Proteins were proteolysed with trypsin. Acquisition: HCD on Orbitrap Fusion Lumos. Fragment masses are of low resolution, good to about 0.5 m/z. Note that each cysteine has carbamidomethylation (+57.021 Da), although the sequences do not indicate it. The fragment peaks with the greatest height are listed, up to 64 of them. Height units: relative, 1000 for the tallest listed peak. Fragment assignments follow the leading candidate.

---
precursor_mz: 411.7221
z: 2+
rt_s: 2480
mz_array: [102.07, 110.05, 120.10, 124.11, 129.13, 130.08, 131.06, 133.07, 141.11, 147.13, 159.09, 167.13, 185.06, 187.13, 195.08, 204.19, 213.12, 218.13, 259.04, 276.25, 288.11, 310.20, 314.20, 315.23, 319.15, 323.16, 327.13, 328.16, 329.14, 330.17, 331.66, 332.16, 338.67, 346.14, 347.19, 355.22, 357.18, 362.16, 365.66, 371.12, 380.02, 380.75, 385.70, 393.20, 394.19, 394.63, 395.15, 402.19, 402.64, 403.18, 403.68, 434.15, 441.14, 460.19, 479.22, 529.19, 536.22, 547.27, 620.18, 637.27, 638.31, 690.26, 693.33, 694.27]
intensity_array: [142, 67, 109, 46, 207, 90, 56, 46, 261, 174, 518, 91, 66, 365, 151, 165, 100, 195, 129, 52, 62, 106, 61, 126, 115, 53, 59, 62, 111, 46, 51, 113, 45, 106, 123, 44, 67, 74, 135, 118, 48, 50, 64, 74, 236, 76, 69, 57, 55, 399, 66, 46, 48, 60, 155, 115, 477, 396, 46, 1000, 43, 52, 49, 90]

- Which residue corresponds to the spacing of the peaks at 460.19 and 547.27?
  The gap comes to 87.08. The residue that fits is serine (S), residue mass 87.03.

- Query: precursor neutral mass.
  821.430 Da. Working: subtract the proton mass 1.00728 from the m/z, then multiply by 2.

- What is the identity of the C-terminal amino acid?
  Lysine, written K.

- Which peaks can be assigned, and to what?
  147.13 y1 +K
460.19 y4 +ALE
547.27 y5 +S
694.27 y6 +F
434.15 b4
129.13 y1-18
371.12 y3-18
346.14 b3-17
259.04 b2-17 or y2-17
529.19 b5-18 or y5-18
403.18 precursor-18^2
120.10 immonium F

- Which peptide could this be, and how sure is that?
  1) QFSALEK (high, 95%)

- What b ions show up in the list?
  b4.

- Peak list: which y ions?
  y1, y4, y5 and y6.